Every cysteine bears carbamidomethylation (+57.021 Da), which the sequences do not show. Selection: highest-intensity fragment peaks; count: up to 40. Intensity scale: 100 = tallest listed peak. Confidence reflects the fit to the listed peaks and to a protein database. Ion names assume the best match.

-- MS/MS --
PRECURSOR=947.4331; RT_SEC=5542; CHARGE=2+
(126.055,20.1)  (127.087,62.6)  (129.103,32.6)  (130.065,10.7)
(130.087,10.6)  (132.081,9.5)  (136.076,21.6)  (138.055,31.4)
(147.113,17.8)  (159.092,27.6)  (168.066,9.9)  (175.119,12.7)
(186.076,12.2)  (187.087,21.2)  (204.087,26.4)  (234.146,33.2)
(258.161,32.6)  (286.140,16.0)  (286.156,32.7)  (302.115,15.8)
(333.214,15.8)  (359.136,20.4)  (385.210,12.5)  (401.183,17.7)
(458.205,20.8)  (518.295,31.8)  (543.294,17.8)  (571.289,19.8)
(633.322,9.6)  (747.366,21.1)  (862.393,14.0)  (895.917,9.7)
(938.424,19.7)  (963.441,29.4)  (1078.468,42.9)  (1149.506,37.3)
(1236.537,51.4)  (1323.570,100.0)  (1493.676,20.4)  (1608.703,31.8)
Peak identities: y1-H2O = 129.103 | y1-NH3 = 130.087 | y1 = 147.113 | imm W = 159.092 | y2 = 234.146 | a2 = 258.161 | int. DGL = 286.140 | b2 = 286.156 | int. WD = 302.115 | y3 = 333.214 | int. WDG = 359.136 | b3 = 401.183 | b4 = 458.205 | y5 = 518.295 | a5 = 543.294 | b5 = 571.289 | y6 = 633.322 | y7 = 747.366 | y8 = 862.393 | parent-H2O++ = 938.424 | y9 = 963.441 | y10 = 1078.468 | y11 = 1149.506 | y12 = 1236.537 | y13 = 1323.570 | y15 = 1493.676 | y16 = 1608.703
Rank 1: VWDGLSSADTDNDGQVSK
Probability correct: 99%
Could also be: n/a
Formula: C78H120N22O33
Calculated monoisotopic mass: 1892.8388 Da
Intensity explained: 74%
Bond coverage: 15 of 17
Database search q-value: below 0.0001
Protein match: EF-hand domain-containing protein (A0A8R1WMR1)
Position in protein: 61-78
Species: Bombyx mori
Observed mass: 1892.852 Da
Order not fixed by the main ion series: V1-W2, G14-Q15

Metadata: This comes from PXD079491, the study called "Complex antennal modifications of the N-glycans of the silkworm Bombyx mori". Taxon: Bombyx mori. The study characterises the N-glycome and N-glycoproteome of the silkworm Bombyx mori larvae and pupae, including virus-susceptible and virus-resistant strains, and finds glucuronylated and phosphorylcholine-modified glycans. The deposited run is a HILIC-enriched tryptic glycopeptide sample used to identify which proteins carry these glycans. Sample details: extract: HILIC glycopeptide enrichment, trypsin in-solution digest. The peptides result from digestion with trypsin. Spectra were acquired by HCD fragmentation; the instrument was Q Exactive HF.